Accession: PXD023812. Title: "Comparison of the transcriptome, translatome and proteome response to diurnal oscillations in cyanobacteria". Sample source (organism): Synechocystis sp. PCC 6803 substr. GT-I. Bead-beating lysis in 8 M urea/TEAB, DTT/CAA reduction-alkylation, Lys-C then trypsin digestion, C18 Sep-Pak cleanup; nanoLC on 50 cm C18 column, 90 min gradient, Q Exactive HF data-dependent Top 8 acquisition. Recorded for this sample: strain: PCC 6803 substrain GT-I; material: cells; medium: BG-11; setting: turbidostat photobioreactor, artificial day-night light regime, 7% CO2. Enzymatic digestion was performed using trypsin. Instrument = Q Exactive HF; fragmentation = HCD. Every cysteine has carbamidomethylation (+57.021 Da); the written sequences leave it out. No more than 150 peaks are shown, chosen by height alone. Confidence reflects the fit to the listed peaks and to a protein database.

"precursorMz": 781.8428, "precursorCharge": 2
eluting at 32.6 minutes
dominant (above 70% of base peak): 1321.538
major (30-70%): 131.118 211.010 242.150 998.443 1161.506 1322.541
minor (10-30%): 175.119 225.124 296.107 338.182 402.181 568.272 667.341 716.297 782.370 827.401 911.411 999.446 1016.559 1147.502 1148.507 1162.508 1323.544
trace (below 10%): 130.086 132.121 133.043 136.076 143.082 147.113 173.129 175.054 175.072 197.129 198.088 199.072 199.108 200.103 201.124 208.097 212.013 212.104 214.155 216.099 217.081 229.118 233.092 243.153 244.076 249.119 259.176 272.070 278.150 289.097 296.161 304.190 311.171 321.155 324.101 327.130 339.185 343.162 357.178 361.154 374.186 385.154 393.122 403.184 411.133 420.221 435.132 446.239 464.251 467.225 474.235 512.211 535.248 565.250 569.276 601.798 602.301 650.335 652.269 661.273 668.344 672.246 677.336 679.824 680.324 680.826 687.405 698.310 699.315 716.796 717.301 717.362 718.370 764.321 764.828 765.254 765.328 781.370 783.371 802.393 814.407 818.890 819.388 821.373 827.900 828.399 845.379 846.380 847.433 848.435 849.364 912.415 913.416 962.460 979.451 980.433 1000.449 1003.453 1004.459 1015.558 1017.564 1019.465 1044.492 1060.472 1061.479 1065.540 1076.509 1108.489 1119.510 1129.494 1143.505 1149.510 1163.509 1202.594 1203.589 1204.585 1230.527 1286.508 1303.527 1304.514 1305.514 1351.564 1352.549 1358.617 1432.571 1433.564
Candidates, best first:
#1 LQCYSEDVTEYR: very high, 99%
Modified residues: only the fixed ones
Chemical formula: C66H99N17O25S
Precursor mass error: -0.5 ppm
Backbone bonds with an ion: 9 of 11
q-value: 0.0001
Protein's organism: Synechocystis sp.
Residues whose order the peaks leave open: L1-Q2, E6-D7
Marked peaks:
- 133.04: immonium C(cam)
- 136.08: immonium Y
- 173.13: internal-VT-CO
- 175.12: y1+
- 199.07: internal-SE-H2O
- 201.12: internal-VT
- 214.16: a2+
- 217.08: internal-SE
- 225.12: b2-NH3+
- 242.15: b2+
- 243.15: b2+ isotope
- 289.10: internal-QC
- 296.11: internal-CY-CO
- 321.16: y2-NH3+
- 324.10: internal-CY
- 338.18: y2+
- 339.19: y2+ isotope
- 374.19: a3+
- 385.15: b3-NH3+
- 393.12: internal-CYS-H2O
- 402.18: b3+
- 403.18: b3+ isotope
- 411.13: internal-CYS
- 467.23: y3+
- 565.25: b4+
- 568.27: y4+
- 569.28: y4+ isotope
- 652.27: b5+
- 661.27: y10++
- 667.34: y5+
- 668.34: y5+ isotope
- 716.30: y11-H2O++
- 716.80: y11-H2O++ isotope
- 717.30: y11-H2O++ 2nd isotope
- 911.41: y7+
- 912.42: y7+ isotope
- 913.42: y7+ 2nd isotope
- 980.43: y8-H2O+
- 998.44: y8+
- 999.45: y8+ isotope
- 1000.45: y8+ 2nd isotope
- 1143.51: y9-H2O+
- 1161.51: y9+
- 1162.51: y9+ isotope
- 1163.51: y9+ 2nd isotope
- 1303.53: y10-H2O+
- 1304.51: y10-NH3+
- 1305.51: y10-NH3+ isotope
- 1321.54: y10+
- 1322.54: y10+ isotope
- 1323.54: y10+ 2nd isotope
- 1432.57: y11-NH3+
- 1433.56: y11-NH3+ isotope